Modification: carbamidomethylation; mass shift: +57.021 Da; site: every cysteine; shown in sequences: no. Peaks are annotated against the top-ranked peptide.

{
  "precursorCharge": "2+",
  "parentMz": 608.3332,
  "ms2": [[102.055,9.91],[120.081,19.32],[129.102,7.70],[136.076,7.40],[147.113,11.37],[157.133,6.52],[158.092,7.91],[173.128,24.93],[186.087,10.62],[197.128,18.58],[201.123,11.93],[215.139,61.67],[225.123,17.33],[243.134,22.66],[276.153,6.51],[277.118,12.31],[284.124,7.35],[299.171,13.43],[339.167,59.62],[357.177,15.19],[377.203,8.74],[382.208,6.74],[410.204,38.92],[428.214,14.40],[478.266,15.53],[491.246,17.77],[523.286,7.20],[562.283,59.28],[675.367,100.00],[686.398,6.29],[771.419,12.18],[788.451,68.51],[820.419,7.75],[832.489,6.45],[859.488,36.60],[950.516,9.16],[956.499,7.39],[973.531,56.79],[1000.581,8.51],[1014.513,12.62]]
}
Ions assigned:
| m/z | ion |
|---|---|
| 147.113 | y1 |
| 276.153 | y2 |
| 377.203 | y3 |
| 491.246 | y4 |
| 562.283 | y5 |
| 675.367 | y6 |
| 788.451 | y7 |
| 859.488 | y8 |
| 973.531 | y9 |
| 243.134 | b2 |
| 357.177 | b3 |
| 428.214 | b4 |
| 129.102 | y1-18 |
| 771.419 | y7-17 |
| 956.499 | y9-17 |
| 478.266 | y9-18(2+) |
| 225.123 | b2-18 |
| 339.167 | b3-18 |
| 410.204 | b4-18 |
| 523.286 | b5-18 |
| 102.055 | a1 |
| 215.139 | a2 |
| 158.092 | int. NA-28 |
| 186.087 | int. NA |
| 299.171 | int. LNA |
Putative IDs:
- ELNALLANTEK	very strong, 99%
Modifications: none
Chemical formula: C52H90N14O19
Theoretical neutral mass: 1214.6507 Da
Error: +1.0 ppm
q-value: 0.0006
Measured neutral mass: 1214.652 Da
Residues the ladder does not order: E1-L2

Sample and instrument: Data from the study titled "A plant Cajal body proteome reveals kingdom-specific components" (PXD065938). The material is from Nicotiana benthamiana. Recorded for this sample: material: leaf nuclear fractions and isolated Cajal bodies; extract: fluorescence-activated sorted nuclei and particles, crosslink reversed; method: label-free, Orbitrap Exploris 480, top20 HCD; pooled peak list. The sample was digested using trypsin. Multiply charged fragments may be listed at their singly charged m/z, since the data were charge-deconvoluted.